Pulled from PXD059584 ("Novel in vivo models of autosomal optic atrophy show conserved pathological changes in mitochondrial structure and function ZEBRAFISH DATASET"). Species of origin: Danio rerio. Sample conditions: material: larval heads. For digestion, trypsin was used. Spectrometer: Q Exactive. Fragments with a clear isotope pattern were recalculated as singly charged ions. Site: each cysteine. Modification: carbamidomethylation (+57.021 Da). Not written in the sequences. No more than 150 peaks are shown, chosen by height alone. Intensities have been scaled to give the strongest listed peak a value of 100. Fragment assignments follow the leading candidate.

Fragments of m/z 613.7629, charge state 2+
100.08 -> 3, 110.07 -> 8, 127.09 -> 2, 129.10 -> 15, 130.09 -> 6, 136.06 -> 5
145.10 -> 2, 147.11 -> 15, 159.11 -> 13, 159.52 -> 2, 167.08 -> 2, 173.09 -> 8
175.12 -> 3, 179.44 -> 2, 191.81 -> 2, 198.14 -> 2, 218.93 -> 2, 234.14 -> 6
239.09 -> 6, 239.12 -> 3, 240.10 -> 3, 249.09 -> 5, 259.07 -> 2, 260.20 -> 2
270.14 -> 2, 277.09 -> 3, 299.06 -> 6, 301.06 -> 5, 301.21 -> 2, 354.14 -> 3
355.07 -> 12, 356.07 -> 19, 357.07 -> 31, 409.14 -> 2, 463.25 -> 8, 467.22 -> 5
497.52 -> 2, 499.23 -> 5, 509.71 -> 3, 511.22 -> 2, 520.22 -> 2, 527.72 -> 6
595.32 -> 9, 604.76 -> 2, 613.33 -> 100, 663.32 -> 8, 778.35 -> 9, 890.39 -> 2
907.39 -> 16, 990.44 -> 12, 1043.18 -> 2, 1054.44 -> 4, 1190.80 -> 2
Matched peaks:
mz,ion
147.11,y1
234.14,y2
463.25,y4
663.32,y6
778.35,y7
907.39,y8
1054.44,y9
527.72,y9++
173.09,b2
129.10,y1-H2O
130.09,y1-NH3
890.39,y8-NH3
145.10,a2
604.76,parent-H2O++
Ranked matches:
- ATM(+15.99)EDAETQSK, very strong
Molecular formula: C47H79N13O23S
Share of listed intensity explained: 26%
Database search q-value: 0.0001
Protein match: Dynactin subunit 2 (dctn2, Q7T3H1)
Position in protein: 302-312
Precursor neutral mass: 1225.511 Da
Residues whose order the peaks leave open: A1-T2, A6-E7, T8-Q9